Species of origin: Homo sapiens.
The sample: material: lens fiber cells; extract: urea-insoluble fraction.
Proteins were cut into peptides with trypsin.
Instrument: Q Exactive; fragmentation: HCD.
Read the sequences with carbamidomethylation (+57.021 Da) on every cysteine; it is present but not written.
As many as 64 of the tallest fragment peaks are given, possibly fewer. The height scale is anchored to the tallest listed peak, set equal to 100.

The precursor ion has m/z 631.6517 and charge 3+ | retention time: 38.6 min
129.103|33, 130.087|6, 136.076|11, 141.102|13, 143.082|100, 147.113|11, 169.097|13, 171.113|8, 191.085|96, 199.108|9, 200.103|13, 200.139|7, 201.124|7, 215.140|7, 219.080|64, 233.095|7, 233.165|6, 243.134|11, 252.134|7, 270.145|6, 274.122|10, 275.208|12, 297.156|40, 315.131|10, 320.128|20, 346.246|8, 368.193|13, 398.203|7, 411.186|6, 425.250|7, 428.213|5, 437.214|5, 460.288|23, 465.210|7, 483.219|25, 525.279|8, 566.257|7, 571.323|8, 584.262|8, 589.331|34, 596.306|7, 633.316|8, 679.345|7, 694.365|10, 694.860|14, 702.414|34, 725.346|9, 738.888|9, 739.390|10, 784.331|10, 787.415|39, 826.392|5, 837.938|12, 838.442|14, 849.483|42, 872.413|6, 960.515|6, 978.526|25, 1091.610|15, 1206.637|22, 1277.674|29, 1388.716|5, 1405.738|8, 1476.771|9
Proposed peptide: SMTPAQADLEFLENAKK
Confidence: 0.99
PTMs: none; Elemental formula: C82H133N21O28S; Mass error: -0.9 ppm; Cleavages seen: 15 of 16; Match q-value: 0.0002; Source protein: Protein 4.1 (EPB41, P11171); Location: 376-392; Organism: Homo sapiens; Observed mass: 1891.933 Da
Matched peaks:
| m/z | ion |
|---|---|
| 191.085 | a2 |
| 219.080 | b2 |
| 849.483 | y7 |
| 297.156 | internal-PAQ |
| 787.415 | y14(2+) |
| 589.331 | y5 |
| 702.414 | y6 |
| 129.103 | y1-H2O |
| 1277.674 | y11 |
| 978.526 | y8 |
| 483.219 | internal-PAQAD |
| 460.288 | y4 |
| 1206.637 | y10 |
| 320.128 | b3 |
| 1091.610 | y9 |
| 838.442 | y15(2+)+i |
| 694.860 | y12-NH3(2+) |
| 169.097 | internal-PA |
| 141.102 | internal-PA-CO |
| 200.103 | internal-AQ |
| 368.193 | internal-PAQA |
| 275.208 | y2 |
| 837.938 | y15(2+) |
| 243.134 | internal-LE |
| 147.113 | y1 |
| 315.131 | internal-QAD |
| 694.365 | y12-H2O(2+) |
| 739.390 | y13(2+)+i |
| 784.331 | b8-H2O |
| 199.108 | internal-TP |
| 738.888 | y13(2+) |
| 1476.771 | y13 |
| 525.279 | y14(3+) |
| 1405.738 | y12 |
| 346.246 | y3 |
| 571.323 | y5-H2O |
| 171.113 | internal-TP-CO |
| 252.134 | internal-TPA-H2O |
| 425.250 | y7(2+) |
| 233.095 | internal-MT |
| 200.139 | internal-AK |
| 596.306 | internal-PAQADL |
| 398.203 | internal-TPAQ |
| 215.140 | internal-LE-CO |
| 960.515 | y8-H2O |
| 270.145 | internal-TPA |
| 130.087 | y1-NH3 |
| 1388.716 | y12-NH3 |
| 428.213 | internal-QADL |